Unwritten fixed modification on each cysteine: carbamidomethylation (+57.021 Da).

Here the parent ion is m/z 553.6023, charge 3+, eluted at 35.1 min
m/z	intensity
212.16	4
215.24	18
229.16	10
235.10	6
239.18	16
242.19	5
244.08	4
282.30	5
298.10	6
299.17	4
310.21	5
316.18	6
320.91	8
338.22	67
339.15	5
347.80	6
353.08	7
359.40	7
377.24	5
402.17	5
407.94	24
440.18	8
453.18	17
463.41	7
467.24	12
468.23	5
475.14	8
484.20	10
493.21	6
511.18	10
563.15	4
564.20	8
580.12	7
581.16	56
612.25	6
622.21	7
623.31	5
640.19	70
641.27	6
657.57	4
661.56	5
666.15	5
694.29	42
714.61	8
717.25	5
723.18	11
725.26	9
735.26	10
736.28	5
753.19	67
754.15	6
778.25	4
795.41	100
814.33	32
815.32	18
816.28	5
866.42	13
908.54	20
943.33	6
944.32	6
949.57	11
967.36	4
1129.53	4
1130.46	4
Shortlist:
1. TLNNSWEPHIYER (highly likely, 90%)
Modifications: none; Formula: C74H107N21O23; Precursor error: +0.1 ppm; Matched intensity: 15%; Bonds covered: 6 of 12; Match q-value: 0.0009; Source protein: Polyketide synthase PksN (pksN, O31782); Protein positions: 4632-4644; Organism: Bacillus subtilis; Observed mass: 1657.785 Da; Residues the ladder does not order: T1-L2, N3-S5, H9-I10, Y11-R13
Identified fragments: b2 at 215.24; y6++ at 407.94; y3 at 467.24; y3 M+1 at 468.23; y5 at 717.25; y11++ at 723.18; y6 at 814.33; y6 M+1 at 815.32; y7 at 943.33; y8 at 1129.53

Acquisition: Source organism: Bacillus subtilis subsp. subtilis NCIB 3610 = ATCC 6051 = DSM 10. The sample: strain: NCIB 3610; material: pellicle biofilm cells; time: 28 h. Proteolysis was carried out with trypsin. Acquired with HCD fragmentation. The fragment scans are low resolution (about ±0.5 m/z).